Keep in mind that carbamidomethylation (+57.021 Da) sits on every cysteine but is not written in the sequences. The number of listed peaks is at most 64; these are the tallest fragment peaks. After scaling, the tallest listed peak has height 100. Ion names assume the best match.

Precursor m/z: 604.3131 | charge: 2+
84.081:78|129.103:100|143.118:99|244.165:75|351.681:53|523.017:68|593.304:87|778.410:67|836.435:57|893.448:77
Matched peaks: 593.304 y5 | 778.410 y7 | 893.448 y8 | 84.081 immonium K-NH3
Peptide call: KWDGKPYSAR, good, 90%
Modifications: none
Chemical formula: C55H82N16O15
Theoretical neutral mass: 1206.6146 Da
Mass error: -2.4 ppm
Cleavages seen: 3 of 9
Neutral mass: 1206.612 Da
Residues the ladder does not order: K1-W2, G4-K5, P6-R10

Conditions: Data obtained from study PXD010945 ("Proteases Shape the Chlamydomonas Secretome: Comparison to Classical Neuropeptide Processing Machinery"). The sample under study is from Chlamydomonas reinhardtii. Experimental condition: material: soluble secretome of mating gametes; extract: SDS-PAGE gel slice, tryptic digest. The sample was digested using trypsin. The measurements were made on Orbitrap Fusion.